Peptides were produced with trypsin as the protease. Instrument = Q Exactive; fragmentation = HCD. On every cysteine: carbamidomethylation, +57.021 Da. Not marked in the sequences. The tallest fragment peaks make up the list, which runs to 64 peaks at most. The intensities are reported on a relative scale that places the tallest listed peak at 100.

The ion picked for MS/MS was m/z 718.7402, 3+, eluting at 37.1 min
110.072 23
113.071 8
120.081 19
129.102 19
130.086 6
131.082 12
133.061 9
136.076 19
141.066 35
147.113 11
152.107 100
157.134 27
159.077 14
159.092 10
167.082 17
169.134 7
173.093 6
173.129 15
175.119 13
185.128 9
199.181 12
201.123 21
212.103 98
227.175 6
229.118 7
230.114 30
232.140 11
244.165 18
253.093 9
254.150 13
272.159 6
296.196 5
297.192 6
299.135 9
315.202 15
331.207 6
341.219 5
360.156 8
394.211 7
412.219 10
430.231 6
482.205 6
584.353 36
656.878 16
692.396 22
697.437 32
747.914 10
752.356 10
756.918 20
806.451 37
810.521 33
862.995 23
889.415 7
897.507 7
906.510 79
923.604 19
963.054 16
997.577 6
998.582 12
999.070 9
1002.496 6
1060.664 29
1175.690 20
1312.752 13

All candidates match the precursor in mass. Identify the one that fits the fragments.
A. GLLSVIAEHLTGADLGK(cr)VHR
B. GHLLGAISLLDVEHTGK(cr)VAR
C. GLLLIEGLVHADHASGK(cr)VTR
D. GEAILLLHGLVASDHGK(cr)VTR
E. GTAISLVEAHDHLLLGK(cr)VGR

Candidate E: GTAISLVEAHDHLLLGK(cr)VGR.

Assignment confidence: 99%
Explained peaks:
110.072: imm(H)
131.082: a2
141.066: b2-H2O
157.134: AI-CO internal
159.077: b2
173.093: TA internal
173.129: IS-CO internal
175.119: y1
185.128: AI internal
199.181: LL-CO internal
201.123: IS internal
212.103: b3-H2O
227.175: LL internal
229.118: VE internal
230.114: b3
232.140: y2
253.093: HD internal
254.150: GK(cr) internal
272.159: AIS internal
296.196: K(cr)V internal
331.207: y3
412.219: b5-H2O
430.231: b5
584.353: y5
656.878: y11(2+)
692.396: y12(2+)
697.437: y6
747.914: y13-H2O(2+)
756.918: y13(2+)
806.451: y14(2+)
810.521: y7
862.995: y15(2+)
897.507: y16-H2O(2+)
906.510: y16(2+)
923.604: y8
963.054: y17(2+)
1060.664: y9
1175.690: y10
1312.752: y11